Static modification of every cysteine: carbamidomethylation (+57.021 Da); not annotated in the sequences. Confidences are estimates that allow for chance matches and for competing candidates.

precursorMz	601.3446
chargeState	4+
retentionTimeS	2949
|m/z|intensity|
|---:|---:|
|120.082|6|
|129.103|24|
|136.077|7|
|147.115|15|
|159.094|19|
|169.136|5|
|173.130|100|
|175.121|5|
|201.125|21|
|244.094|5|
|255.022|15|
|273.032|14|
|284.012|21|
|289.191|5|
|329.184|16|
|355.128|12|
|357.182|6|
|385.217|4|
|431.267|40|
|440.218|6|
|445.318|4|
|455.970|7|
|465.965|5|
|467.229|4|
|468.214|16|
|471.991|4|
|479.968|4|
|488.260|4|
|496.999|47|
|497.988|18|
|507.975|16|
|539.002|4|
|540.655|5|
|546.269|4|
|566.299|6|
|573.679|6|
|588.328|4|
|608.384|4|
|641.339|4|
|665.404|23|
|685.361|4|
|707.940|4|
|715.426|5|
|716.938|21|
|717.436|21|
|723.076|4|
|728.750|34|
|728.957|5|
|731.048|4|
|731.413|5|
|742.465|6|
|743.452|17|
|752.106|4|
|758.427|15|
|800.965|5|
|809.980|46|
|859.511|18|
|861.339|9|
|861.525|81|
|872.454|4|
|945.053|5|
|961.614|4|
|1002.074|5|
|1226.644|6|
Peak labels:
147.115,y1 +K
445.318,y4 +GIK
608.384,y5 +Y
665.404,y6 +G
861.525,y8 +PV
431.267,y8 2+
716.938,y14 2+
809.980,y15 2+ +W
859.511,y16 2+ +V
1002.074,y19 2+ +DGL
201.125,b2 +SI
329.184,b3 +Q
685.361,b7
129.103,y1-H2O
707.940,y14-H2O 2+
800.965,y15-H2O 2+
173.130,a2
244.094,int ADG
357.182,int ADGL
136.077,imm. Y
159.094,imm. W
717.436,y14 2+ 13C
Shortlist:
1. SIQADGLVWGSSKLVPVGYGIKK (99%)
Mods: none
Elemental formula: C111H180N28O31
Precursor mass error: +5.1 ppm
Explained intensity: 56%
From protein: Elongation factor 1-beta (EEF1B2, P24534)
Protein positions: 164-186

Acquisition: The analysed material came from Homo sapiens. Digestion: trypsin. Fragmentation = HCD.